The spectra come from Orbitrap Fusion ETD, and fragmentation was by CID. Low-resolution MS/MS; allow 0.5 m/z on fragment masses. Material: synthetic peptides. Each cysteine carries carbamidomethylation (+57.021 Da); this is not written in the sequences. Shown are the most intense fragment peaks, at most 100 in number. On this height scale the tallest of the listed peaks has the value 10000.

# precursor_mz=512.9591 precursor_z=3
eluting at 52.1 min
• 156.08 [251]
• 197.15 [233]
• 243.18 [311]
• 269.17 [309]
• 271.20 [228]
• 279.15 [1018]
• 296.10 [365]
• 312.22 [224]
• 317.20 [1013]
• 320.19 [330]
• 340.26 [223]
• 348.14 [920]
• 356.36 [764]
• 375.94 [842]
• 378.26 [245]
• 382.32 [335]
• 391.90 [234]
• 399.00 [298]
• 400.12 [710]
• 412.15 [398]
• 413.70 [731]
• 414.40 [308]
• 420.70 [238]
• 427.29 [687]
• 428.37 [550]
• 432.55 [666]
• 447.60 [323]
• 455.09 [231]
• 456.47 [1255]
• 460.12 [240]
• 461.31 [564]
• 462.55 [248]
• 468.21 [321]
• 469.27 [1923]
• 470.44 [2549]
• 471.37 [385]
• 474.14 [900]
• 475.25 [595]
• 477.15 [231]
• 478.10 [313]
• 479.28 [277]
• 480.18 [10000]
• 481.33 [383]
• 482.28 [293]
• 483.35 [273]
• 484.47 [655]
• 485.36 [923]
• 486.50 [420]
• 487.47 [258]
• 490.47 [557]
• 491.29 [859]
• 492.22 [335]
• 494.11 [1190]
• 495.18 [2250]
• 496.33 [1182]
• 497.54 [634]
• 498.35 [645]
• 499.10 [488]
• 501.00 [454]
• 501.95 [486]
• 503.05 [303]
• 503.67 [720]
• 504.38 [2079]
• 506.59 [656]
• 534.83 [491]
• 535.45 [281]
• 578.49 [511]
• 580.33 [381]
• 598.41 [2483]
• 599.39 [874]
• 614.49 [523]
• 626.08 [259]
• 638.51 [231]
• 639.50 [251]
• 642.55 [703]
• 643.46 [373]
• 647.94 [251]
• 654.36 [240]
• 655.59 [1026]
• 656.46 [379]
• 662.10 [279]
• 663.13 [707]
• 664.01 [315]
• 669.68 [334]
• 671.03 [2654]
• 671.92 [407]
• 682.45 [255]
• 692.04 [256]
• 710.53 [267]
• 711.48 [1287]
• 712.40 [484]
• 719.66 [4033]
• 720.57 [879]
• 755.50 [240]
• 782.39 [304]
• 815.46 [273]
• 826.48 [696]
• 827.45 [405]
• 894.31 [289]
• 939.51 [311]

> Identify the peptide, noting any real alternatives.
VPIKWMALESILH (firm, 99%)

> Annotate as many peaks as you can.
156.08  y1
269.17  y2
382.32  y3
469.27  y4
598.41  y5
711.48  y6
671.03  y11++
719.66  y12++
480.18  y12+++
197.15  b2
755.50  b6
826.48  b7
939.51  b8
470.44  b8++
599.39  y5 M+1
712.40  y6 M+1
827.45  b7 M+1